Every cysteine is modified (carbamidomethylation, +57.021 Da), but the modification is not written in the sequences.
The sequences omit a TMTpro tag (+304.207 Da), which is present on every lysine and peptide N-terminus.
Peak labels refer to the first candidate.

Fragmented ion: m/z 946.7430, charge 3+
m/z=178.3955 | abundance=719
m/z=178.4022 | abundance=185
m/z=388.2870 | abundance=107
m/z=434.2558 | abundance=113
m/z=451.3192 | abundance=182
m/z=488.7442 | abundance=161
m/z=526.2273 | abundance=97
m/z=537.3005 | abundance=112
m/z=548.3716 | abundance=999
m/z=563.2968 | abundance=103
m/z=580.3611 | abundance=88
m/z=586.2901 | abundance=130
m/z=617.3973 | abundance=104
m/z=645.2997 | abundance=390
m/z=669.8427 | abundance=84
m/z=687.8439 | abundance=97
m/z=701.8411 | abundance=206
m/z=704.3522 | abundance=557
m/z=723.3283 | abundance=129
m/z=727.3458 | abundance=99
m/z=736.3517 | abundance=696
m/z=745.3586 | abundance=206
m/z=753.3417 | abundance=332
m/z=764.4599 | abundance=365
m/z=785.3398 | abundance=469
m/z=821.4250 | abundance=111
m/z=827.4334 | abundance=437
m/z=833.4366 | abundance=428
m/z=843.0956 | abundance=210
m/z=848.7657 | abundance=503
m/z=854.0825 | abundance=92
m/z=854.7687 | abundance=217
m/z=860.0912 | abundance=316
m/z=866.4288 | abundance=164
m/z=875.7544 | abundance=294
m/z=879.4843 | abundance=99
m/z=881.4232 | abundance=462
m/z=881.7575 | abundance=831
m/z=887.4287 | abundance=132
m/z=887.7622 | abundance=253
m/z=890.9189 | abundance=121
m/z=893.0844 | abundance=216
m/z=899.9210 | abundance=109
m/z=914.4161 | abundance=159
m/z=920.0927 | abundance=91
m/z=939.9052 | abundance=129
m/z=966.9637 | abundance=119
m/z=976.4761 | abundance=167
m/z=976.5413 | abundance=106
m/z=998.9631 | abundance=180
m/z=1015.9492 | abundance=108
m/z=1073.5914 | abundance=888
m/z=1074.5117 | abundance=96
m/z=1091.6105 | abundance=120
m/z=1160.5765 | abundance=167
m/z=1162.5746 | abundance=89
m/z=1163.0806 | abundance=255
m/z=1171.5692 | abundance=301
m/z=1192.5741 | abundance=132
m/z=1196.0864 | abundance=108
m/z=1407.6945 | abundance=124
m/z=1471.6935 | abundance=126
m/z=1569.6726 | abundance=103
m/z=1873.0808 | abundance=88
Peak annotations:
548.3716: y2
1073.5914: y7-H3PO4
785.3398: b10-H3PO4++
645.2997: b8-H3PO4++
764.4599: y4-H3PO4
1171.5692: y7
701.8411: b9-H3PO4++
451.3192: y1
976.4761: b5
488.7442: b5++
586.2901: y7++
723.3283: b3
939.9052: b13-H3PO4++
434.2558: b1
537.3005: y7-H3PO4++
976.5413: y6-H3PO4
617.3973: y3-H3PO4
563.2968: b2
1569.6726: b10-H3PO4
879.4843: y5-H3PO4
1074.5117: y6
Best hit: EECPRPM[+15.9949]S[+79.9663]IS[+79.9663]PPDFS[+79.9663]PK (very high, 99%)
Calculated mass: 2837.2105 Da
Explained intensity: 35%
Bonds covered: 8 of 16
From protein: Microtubule-associated protein 1B (MAP1B, P46821)
Protein's organism: Homo sapiens
Observed mass: 2837.207 Da
Order not fixed by the main ion series: P4-R5, P6-S10, P12-S15

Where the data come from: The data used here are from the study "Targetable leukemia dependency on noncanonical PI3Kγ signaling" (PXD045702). Origin (species): Homo sapiens. Urea lysis, reduction/alkylation, LysC/trypsin digestion, TMTpro-18plex labelling, Fe-NTA phosphopeptide enrichment (mini-phos), StageTip desalting; nanoLC on Accucore C18 column, Orbitrap Fusion Lumos with FAIMSpro, high-resolution MS2. The sample: extract: phosphopeptide enrichment (Fe-NTA). The protease used was trypsin. Acquired on Orbitrap Fusion Lumos with HCD.